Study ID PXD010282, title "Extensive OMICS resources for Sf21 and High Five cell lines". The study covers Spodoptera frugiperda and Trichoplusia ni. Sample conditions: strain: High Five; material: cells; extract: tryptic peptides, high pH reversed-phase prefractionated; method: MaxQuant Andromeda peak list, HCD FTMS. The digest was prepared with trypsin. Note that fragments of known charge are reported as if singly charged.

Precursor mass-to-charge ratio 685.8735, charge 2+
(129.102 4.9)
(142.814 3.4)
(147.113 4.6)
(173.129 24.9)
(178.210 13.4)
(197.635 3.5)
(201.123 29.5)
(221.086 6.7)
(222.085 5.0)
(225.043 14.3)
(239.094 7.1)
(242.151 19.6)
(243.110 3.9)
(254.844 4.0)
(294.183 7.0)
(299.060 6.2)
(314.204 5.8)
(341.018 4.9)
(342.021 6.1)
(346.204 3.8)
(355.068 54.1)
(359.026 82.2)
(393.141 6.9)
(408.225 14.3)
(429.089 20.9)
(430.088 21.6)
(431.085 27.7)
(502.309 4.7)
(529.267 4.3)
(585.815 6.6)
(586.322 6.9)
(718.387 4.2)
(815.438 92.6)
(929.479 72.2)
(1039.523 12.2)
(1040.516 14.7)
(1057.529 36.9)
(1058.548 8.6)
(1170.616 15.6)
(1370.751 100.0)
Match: SIIQNPSEAQRK
Assignment confidence: 99%
Molecular formula: C57H99N19O20; Matched intensity: 48%; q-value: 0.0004; Order not shown by the fragments: S1-I2, S7-E8, A9-R11
Assignments:
(129.102 4.9) <y1-H2O>
(142.814 3.4) <?>
(147.113 4.6) <y1>
(173.129 24.9) <a2>
(178.210 13.4) <?>
(197.635 3.5) <?>
(201.123 29.5) <b2>
(221.086 6.7) <?>
(222.085 5.0) <?>
(225.043 14.3) <?>
(239.094 7.1) <?>
(242.151 19.6) <internal IQ>
(243.110 3.9) <internal QN>
(254.844 4.0) <?>
(294.183 7.0) <?>
(299.060 6.2) <?>
(314.204 5.8) <b3>
(341.018 4.9) <?>
(342.021 6.1) <?>
(346.204 3.8) <?>
(355.068 54.1) <?>
(359.026 82.2) <?>
(393.141 6.9) <?>
(408.225 14.3) <y7^2+>
(429.089 20.9) <?>
(430.088 21.6) <?>
(431.085 27.7) <?>
(502.309 4.7) <y4>
(529.267 4.3) <y9^2+>
(585.815 6.6) <y10^2+>
(586.322 6.9) <y10^2+ isotope>
(718.387 4.2) <y6>
(815.438 92.6) <y7>
(929.479 72.2) <y8>
(1039.523 12.2) <y9-H2O>
(1040.516 14.7) <y9-NH3>
(1057.529 36.9) <y9>
(1058.548 8.6) <?>
(1170.616 15.6) <y10>
(1370.751 100.0) <?>